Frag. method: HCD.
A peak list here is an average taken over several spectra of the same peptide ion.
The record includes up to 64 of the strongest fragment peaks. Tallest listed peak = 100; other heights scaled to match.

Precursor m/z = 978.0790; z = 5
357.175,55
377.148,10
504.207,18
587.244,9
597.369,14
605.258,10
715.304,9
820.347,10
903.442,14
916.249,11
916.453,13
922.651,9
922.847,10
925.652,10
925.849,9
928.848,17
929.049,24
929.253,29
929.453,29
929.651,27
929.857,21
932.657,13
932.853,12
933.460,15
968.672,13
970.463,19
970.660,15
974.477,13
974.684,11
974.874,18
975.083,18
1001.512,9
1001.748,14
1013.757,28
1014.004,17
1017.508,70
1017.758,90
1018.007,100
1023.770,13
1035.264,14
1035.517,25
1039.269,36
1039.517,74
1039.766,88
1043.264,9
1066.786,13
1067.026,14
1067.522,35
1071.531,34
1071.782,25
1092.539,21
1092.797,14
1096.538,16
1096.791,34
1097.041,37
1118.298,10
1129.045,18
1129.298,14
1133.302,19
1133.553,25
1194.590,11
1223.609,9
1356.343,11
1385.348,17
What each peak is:
y6: 597.369
y32 3+: 1194.590
y33 3+ +S: 1223.609
y37 3+: 1356.343
y38 3+ +S: 1385.348
b3 +DIQ: 357.175
b4 +M(+15.99): 504.207
b5 +T: 605.258
b7 +QS: 820.347
b5-H2O: 587.244
b6-H2O: 715.304
precursor-H2O 5+: 974.477
precursor-H2O 5+ M+1: 974.684
precursor-H2O 5+ M+2: 974.874
precursor-H2O 5+ M+3: 975.083
Call: DIQM(+15.99)TQSPSTLSASVGDRVTITC(+57.02)SASSRVGYM(+15.99)HWYQQKPGKAPK - outside chance; or DIQM(+15.99)TQSPSTLSASVGDRVTITC(+57.02)SASSRVGYMHW(+15.99)YQQKPGKAPK - outside chance; or DIQM(+15.99)TQSPSTLSASVGDRVTITC(+57.02)SASSRVGYMH(+15.99)WYQQKPGKAPK - outside chance